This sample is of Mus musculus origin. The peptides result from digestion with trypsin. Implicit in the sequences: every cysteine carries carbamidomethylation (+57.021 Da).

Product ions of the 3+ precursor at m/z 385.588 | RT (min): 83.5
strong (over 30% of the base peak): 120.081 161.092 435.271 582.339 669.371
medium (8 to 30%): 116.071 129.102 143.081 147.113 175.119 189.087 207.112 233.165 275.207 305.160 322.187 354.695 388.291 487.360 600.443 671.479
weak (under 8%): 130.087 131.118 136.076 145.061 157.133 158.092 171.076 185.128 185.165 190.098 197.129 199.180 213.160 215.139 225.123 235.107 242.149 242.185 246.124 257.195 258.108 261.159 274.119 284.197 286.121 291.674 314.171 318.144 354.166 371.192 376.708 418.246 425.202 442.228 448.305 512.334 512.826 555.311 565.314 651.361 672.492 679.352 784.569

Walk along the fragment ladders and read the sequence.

With m/z 385.588 and charge 3+, the precursor has a neutral mass of 1153.742 Da.

Reading from the C-terminal end, the y series starts at water plus a proton (19.018):
y1 147.113: +128.095 = K
y2 275.207: +128.094 = K
y3 388.291: +113.084 = L/I
y4 487.360: +99.069 = V
y5 600.443: +113.083 = L/I
y6 671.479: +71.036 = A
y7 784.569: +113.090 = L/I
Mass difference, last y ion to MH+: 370.18 = an open gap

b series | from N-terminus | start H+ (1.007):
b2 242.149: +241.142 = a gap that may be L/I + Q (this step gives no order)
b3 371.192: +129.043 = E
b5 555.311: +184.119 = a gap that may be A + L/I (this step gives no order)

Result: [gap 241.142]ELALVLKK, incomplete where a mass is shown. Leu and Ile weigh the same, so both are written L.

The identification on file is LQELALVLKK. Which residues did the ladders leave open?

241.142: LQ, 241.143 by calculation
Calculated mass 1153.743 Da; observed 1153.742 Da.

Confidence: secure
Explained peaks:
mz,ion
147.113,y1
275.207,y2
388.291,y3
487.360,y4
600.443,y5
671.479,y6
784.569,y7
242.149,b2
371.192,b3
555.311,b5
129.102,y1-H2O
130.087,y1-NH3
257.195,y2-H2O
448.305,y8-H2O^2+
512.334,y9-H2O^2+
512.826,y9-NH3^2+
225.123,b2-NH3
354.166,b3-NH3